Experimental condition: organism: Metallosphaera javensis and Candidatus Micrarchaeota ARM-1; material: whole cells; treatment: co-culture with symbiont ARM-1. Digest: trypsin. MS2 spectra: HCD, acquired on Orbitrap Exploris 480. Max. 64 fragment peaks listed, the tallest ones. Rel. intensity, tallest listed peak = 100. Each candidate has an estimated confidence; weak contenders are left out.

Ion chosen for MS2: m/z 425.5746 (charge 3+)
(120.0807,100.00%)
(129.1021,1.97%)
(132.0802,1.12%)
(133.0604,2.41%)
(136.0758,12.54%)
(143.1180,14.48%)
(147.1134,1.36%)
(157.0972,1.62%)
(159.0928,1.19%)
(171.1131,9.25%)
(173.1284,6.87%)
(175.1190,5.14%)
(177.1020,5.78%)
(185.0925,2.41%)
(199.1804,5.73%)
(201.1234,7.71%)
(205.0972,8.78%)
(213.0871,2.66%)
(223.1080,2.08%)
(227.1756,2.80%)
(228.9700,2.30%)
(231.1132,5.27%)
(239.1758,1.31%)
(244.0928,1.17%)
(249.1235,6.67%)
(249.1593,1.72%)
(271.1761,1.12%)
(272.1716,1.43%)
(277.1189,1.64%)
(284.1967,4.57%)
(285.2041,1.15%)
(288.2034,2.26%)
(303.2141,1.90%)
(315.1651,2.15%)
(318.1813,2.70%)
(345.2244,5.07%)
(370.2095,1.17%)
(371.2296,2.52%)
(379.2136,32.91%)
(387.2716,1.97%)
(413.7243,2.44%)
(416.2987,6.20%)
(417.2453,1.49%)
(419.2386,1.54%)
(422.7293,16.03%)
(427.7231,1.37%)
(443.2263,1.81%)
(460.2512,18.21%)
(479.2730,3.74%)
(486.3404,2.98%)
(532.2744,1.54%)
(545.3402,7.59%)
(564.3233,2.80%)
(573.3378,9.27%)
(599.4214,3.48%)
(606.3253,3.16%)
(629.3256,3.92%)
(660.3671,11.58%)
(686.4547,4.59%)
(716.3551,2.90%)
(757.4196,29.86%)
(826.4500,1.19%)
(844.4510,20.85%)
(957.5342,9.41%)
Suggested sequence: FGILSPDEIRK, very strong
PTMs: none; Theoretical neutral mass: 1273.7030 Da; Mass error: -0.8 ppm; Order taken from the database: none
Assigned peaks:
mz,ion
120.0807,imm(F)
379.2136,y6^2
757.4196,y6
844.4510,y7
422.7293,y7^2
143.1180,GI-CO internal
660.3671,y5
957.5342,y8
171.1131,GI internal
205.0972,b2
201.1234,LS internal
545.3402,y4
173.1284,LS-CO internal
416.2987,y3
177.1020,a2
199.1804,IL-CO internal
284.1967,GIL internal
479.2730,y8^2
227.1756,IL internal
564.3233,y10^2
318.1813,b3
213.0871,PD internal
371.2296,GILS internal
413.7243,y7-H2O^2
185.0925,SP internal
129.1021,y1-H2O
303.2141,y2
157.0972,SP-CO internal
147.1134,y1
370.2095,y6-H2O^2
285.2041,y2-H2O